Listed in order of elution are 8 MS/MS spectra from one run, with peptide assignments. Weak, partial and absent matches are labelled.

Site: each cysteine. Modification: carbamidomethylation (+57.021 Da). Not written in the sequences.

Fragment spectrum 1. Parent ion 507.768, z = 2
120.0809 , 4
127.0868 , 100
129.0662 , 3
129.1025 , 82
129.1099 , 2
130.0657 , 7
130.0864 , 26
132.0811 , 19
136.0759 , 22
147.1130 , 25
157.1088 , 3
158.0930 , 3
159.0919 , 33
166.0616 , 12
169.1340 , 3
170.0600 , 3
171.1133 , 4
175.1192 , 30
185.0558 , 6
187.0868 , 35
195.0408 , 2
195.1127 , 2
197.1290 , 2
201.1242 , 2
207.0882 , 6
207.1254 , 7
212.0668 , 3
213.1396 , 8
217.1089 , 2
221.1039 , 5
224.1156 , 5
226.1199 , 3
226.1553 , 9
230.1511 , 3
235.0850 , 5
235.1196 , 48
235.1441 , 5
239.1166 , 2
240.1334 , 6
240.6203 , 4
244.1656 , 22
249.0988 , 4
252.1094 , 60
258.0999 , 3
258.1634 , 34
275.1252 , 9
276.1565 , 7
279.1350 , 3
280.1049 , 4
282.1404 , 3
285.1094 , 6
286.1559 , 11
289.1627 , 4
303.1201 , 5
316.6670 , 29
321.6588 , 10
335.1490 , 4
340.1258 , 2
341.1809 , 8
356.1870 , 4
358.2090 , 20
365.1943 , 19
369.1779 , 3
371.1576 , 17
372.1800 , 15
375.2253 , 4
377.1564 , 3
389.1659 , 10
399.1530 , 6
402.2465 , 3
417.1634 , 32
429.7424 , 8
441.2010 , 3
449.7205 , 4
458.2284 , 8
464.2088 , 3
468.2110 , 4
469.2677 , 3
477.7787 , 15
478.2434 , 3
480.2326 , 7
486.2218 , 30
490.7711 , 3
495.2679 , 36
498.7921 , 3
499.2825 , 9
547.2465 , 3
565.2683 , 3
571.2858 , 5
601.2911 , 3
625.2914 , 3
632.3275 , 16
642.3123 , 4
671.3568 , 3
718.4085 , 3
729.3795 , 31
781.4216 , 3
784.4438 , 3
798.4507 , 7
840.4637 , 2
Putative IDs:
#1 VWPHHNPK [98%]
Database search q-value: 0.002
Protein: Peptidase, M20/M25/M40 family (TDE_0654, Q73PZ1)
Position in protein: 358-365
Fragment matches: 129.1025 [y1-18], 130.0864 [y1-17], 147.1130 [y1], 159.0919 [W immonium], 226.1553 [y2-18], 244.1656 [y2], 258.1634 [a2], 286.1559 [b2], 316.6670 [y5^2], 341.1809 [y3-17], 358.2090 [y3], 365.1943 [y6^2], 372.1800 [PHH internal], 389.1659 [HHN internal], 449.7205 [y7-17^2], 458.2284 [y7^2], 478.2434 [y4-17], 486.2218 [PHHN internal], 495.2679 [y4], 632.3275 [y5], 729.3795 [y6]

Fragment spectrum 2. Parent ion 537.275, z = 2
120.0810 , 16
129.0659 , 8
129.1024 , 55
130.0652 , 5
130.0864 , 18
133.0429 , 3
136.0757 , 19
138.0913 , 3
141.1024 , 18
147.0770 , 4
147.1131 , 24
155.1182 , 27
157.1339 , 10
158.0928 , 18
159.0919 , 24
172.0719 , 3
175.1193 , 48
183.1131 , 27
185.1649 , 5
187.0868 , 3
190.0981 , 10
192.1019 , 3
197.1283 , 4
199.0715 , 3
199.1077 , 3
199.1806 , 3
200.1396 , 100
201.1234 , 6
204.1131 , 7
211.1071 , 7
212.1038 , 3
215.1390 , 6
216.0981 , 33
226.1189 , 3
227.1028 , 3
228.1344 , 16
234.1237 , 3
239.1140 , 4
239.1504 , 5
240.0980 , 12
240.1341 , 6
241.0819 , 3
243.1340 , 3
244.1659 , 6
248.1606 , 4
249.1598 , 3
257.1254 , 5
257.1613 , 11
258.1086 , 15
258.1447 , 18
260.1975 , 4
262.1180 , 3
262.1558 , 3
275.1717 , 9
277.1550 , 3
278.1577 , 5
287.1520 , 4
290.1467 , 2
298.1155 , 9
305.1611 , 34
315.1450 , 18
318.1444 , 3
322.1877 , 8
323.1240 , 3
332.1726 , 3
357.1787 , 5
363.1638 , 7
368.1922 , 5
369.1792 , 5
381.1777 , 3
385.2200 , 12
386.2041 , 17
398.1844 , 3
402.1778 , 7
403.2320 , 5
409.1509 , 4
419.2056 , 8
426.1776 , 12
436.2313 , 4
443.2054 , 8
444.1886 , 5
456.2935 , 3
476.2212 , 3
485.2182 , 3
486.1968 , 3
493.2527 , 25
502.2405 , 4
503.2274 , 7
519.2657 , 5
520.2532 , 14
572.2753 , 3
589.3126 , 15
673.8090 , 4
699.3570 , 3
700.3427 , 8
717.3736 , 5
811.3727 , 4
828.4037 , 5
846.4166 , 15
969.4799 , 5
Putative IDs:
#1 NIEQWQQK [98%]
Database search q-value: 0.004
Protein: Serine protease (TDE_1728, Q73LY4)
Position in protein: 592-599
Fragment matches: 129.1024 [y1-18], 130.0864 [y1-17], 147.1131 [y1], 159.0919 [W immonium], 200.1396 [a2], 211.1071 [b2-17], 228.1344 [b2], 257.1613 [y2-18], 258.1447 [y2-17], 275.1717 [y2], 357.1787 [b3], 385.2200 [y3-18], 386.2041 [y3-17], 403.2320 [y3], 426.1776 [EQW-18 internal], 443.2054 [QWQ internal], 444.1886 [EQW internal], 589.3126 [y4], 700.3427 [y5-17], 717.3736 [y5], 828.4037 [y6-18], 846.4166 [y6]

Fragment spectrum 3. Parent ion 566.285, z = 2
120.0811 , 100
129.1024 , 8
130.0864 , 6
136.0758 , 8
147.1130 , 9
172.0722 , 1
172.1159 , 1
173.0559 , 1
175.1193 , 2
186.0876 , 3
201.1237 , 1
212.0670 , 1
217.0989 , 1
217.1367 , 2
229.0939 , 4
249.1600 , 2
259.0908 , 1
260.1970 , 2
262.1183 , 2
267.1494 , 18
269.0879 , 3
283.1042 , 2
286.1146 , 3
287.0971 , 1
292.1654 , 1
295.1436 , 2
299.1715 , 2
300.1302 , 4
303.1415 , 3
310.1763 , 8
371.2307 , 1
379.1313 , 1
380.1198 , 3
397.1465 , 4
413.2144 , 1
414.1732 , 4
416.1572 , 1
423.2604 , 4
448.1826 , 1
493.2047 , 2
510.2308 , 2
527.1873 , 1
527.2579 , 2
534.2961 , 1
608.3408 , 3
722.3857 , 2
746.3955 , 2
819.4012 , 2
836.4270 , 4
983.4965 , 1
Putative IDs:
#1 FFNNGQLYK isolated at M+1 [90%]
Fragment matches: 120.0811 [F immonium], 129.1024 [y1-18], 130.0864 [y1-17], 136.0758 [Y immonium], 147.1130 [y1], 172.0722 [NG internal], 186.0876 [GQ internal], 229.0939 [NN internal], 262.1183 [FN internal], 267.1494 [a2], 286.1146 [NNG internal], 292.1654 [y2-18], 295.1436 [b2], 299.1715 [GQL internal], 300.1302 [NGQ internal], 310.1763 [y2], 413.2144 [NGQL internal], 414.1732 [NNGQ internal], 423.2604 [y3], 534.2961 [y4-17], 608.3408 [y5], 722.3857 [y6], 819.4012 [y7-17], 836.4270 [y7], 983.4965 [y8]

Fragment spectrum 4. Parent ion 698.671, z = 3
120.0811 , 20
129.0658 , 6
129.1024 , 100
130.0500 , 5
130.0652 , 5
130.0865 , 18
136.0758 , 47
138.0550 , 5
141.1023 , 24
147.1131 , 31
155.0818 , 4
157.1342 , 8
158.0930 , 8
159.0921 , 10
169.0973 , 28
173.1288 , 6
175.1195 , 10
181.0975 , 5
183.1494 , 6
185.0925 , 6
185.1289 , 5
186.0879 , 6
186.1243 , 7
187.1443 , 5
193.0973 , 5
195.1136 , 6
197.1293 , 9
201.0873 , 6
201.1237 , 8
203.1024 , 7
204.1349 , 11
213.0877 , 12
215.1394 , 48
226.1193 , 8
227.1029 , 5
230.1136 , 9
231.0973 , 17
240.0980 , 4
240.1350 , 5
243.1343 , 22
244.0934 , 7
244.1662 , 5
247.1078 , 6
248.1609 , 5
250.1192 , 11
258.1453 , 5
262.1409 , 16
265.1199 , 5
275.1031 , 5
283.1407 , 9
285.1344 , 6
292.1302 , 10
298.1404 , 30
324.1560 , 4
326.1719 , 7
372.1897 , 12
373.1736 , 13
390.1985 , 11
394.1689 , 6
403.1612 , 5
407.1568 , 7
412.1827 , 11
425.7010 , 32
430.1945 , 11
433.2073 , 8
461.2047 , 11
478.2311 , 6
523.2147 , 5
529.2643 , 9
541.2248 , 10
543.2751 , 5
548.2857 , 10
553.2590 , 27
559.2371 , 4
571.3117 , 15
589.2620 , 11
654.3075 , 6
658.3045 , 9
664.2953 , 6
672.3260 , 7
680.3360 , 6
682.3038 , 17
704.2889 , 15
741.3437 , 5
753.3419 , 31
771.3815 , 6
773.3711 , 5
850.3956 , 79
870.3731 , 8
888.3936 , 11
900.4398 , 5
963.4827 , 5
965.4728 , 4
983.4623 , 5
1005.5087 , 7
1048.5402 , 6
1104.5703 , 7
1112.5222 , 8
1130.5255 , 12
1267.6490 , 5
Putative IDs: no peptide assigned

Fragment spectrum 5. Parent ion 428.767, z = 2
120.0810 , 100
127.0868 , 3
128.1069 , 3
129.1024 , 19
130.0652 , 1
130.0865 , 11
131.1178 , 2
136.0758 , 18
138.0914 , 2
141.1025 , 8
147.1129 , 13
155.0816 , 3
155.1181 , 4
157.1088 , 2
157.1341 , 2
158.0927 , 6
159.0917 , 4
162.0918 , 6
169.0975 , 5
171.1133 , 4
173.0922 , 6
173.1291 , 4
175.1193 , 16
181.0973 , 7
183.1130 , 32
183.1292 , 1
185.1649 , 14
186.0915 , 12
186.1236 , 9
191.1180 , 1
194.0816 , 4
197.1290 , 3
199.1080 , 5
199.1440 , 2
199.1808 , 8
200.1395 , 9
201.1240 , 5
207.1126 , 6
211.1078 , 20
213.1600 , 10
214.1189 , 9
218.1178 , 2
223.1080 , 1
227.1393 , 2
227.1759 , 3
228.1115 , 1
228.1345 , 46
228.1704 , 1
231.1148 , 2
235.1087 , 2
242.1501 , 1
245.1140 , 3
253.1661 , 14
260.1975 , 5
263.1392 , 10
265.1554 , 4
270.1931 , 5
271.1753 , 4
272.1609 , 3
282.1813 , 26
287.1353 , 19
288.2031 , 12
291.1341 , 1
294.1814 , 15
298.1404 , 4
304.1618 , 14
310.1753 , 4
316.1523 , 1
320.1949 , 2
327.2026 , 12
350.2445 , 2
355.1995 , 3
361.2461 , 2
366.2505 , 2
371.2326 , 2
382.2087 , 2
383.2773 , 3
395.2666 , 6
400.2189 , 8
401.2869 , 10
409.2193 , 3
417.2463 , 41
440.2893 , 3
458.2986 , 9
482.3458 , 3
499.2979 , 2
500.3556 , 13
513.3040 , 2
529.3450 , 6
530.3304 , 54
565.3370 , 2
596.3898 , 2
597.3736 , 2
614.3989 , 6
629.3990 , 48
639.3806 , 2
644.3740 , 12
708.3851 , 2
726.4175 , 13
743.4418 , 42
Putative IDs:
#1 LNVLIRE [85%]
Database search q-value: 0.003
Protein: Methyl-accepting transducer domain-containing protein (TDE_2585, Q73K32)
Position in protein: 769-775
Fragment matches: 200.1395 [a2], 211.1078 [b2-17], 228.1345 [b2], 287.1353 [y2-17], 304.1618 [y2], 310.1753 [b3-17], 327.2026 [b3], 383.2773 [LIR internal], 400.2189 [y3-17], 417.2463 [y3], 440.2893 [b4], 482.3458 [VLIR internal], 513.3040 [y4-17], 530.3304 [y4], 629.3990 [y5], 726.4175 [y6-17], 743.4418 [y6]

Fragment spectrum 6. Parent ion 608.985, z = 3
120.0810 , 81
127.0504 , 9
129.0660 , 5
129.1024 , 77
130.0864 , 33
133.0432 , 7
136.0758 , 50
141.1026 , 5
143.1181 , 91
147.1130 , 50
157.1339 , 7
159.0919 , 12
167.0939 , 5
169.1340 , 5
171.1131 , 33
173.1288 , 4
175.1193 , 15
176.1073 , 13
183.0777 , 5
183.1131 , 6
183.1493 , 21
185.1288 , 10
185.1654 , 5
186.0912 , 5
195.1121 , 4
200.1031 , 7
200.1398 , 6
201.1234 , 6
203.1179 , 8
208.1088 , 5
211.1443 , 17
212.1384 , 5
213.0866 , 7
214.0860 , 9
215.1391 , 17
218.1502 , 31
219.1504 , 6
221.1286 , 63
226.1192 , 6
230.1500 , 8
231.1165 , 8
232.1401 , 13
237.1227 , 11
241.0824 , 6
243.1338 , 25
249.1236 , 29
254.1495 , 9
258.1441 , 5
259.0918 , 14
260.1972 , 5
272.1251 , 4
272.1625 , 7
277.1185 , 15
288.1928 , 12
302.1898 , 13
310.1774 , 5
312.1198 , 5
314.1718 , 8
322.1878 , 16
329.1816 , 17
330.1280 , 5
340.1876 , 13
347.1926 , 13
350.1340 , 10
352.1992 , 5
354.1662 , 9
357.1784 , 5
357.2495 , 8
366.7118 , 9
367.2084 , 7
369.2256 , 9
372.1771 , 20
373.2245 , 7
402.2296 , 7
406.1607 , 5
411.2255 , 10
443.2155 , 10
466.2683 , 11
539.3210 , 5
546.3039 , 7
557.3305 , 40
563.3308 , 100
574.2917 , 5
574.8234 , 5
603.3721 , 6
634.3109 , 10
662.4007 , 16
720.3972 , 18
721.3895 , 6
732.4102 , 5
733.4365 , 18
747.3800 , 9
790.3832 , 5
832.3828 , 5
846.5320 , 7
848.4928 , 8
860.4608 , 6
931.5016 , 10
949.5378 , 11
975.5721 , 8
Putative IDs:
#1 GLTFEEAQTKYPIEAK [99%]
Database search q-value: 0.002
Protein: Phosphoglycerate mutase family protein (TDE_2384, Q73K38)
Position in protein: 85-100
Fragment matches: 120.0810 [F immonium], 129.1024 [y1-18], 130.0864 [y1-17], 136.0758 [Y immonium], 143.1181 [a2], 147.1130 [y1], 171.1131 [b2], 200.1398 [y2-18], 201.1234 [y2-17], 218.1502 [y2], 254.1495 [b3-18], 272.1625 [b3], 312.1198 [EEA-18 internal], 314.1718 [IEA internal], 329.1816 [y3-18], 330.1280 [EEA internal], 340.1876 [PIE internal], 347.1926 [y3], 406.1607 [FEE internal], 411.2255 [PIEA internal], 466.2683 [y8-18^2], 539.3210 [y5-18], 557.3305 [y5], 574.8234 [y10^2], 720.3972 [y6], 848.4928 [y7], 949.5378 [y8]

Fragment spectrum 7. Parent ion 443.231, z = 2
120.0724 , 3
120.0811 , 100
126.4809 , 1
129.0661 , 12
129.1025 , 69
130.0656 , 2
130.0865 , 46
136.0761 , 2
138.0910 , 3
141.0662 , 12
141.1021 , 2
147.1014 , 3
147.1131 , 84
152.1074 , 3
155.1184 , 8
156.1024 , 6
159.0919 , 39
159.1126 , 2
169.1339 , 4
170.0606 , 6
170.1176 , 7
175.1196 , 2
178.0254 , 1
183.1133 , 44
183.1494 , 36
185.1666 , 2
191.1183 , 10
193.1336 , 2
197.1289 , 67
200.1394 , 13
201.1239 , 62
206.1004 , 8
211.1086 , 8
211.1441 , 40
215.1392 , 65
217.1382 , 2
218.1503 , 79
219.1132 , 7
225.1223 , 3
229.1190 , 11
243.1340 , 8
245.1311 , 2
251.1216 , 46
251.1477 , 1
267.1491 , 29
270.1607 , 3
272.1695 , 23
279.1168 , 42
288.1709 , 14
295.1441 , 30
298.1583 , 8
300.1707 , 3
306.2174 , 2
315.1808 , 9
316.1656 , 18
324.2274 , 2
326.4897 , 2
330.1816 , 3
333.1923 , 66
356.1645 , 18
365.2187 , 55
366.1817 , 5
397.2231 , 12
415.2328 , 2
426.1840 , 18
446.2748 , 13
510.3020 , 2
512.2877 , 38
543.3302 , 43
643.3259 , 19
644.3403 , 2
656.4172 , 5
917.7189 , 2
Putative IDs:
#1 ELMFFAK [90%]
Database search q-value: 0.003
Protein: AMP-binding protein (TDE_0040, Q73RP5)
Position in protein: 508-514
Fragment matches: 120.0811 [F immonium], 129.1025 [y1-18], 130.0865 [y1-17], 147.1131 [y1], 191.1183 [FA-28 internal], 200.1394 [y2-18], 201.1239 [y2-17], 215.1392 [a2], 217.1382 [LM-28 internal], 218.1503 [y2], 219.1132 [FA internal], 225.1223 [b2-18], 243.1340 [b2], 245.1311 [LM internal], 251.1216 [MF-28 internal], 267.1491 [FF-28 internal], 279.1168 [MF internal], 295.1441 [FF internal], 356.1645 [b3-18], 365.2187 [y3], 366.1817 [FFA internal], 426.1840 [MFF internal], 512.2877 [y4], 643.3259 [y5]

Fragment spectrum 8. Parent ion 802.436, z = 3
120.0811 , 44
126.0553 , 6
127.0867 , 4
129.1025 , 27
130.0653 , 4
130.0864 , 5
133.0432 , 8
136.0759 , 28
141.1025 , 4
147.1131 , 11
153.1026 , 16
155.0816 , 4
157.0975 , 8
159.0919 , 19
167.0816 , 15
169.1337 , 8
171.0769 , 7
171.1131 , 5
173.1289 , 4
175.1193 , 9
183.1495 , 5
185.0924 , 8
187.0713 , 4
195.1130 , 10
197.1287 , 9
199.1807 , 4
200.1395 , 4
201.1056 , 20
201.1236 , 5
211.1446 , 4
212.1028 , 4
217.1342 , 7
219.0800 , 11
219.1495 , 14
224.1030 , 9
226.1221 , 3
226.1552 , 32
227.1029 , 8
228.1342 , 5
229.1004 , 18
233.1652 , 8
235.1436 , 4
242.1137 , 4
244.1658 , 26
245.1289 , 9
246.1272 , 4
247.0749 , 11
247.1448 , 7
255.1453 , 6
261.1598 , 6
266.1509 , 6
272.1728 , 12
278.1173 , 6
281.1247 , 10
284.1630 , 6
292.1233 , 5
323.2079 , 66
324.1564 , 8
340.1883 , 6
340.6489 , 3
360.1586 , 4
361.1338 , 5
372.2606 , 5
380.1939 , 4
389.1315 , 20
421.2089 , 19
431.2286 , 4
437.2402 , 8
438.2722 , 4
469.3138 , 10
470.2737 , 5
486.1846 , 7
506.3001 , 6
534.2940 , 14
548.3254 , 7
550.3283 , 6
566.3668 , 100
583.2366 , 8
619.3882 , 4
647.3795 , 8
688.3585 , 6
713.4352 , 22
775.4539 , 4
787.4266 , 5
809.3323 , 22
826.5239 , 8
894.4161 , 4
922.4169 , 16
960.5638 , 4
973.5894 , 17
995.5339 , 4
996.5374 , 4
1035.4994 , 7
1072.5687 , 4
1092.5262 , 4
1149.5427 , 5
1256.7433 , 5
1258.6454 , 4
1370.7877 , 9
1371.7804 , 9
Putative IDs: unidentified

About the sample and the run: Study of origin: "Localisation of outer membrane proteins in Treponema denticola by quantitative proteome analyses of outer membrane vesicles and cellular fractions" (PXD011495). The specimen is from Treponema denticola ATCC 35405. Enzyme used for proteolysis: trypsin. Instrument: Q Exactive (fragmentation by HCD).